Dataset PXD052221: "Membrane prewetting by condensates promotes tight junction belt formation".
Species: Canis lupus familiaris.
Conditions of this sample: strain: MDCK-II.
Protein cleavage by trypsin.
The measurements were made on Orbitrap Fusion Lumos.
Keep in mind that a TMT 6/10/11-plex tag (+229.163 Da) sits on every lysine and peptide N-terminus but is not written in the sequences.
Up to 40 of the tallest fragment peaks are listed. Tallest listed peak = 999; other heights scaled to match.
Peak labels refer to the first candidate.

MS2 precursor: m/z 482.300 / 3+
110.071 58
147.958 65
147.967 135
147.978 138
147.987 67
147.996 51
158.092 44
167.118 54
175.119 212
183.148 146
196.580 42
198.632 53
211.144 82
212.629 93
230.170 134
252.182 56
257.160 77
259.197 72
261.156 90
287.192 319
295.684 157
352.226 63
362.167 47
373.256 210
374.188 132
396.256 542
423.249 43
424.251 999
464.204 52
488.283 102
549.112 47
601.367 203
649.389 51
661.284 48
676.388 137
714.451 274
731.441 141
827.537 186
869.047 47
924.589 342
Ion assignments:
175.119: y1
373.256: y3
488.283: y4
601.367: y5
714.451: y6
827.537: y7
924.589: y8
287.192: b1
424.251: b2
212.629: b2++
261.156: b3++
731.441: b5
158.092: y1-NH3
257.160: y2-NH3
259.197: a1
396.256: a2
183.148: int PL-CO
211.144: int PL
649.389: int PPLLLD
110.071: immonium H
230.170: whole tag
Suggested sequence: GHPPLLLDVVR 0.99
Mods: only the fixed ones; Chemical formula: C64[13C]4H114N17[15N]O16; Share of listed intensity explained: 75%; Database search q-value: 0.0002; Protein: Peroxisomal biosis factor 11 beta (PEX11B, A0A8C0RC92); Protein positions: 228-238; Species: Canis lupus; Neutral mass: 1443.878 Da; Residues whose order the peaks leave open: none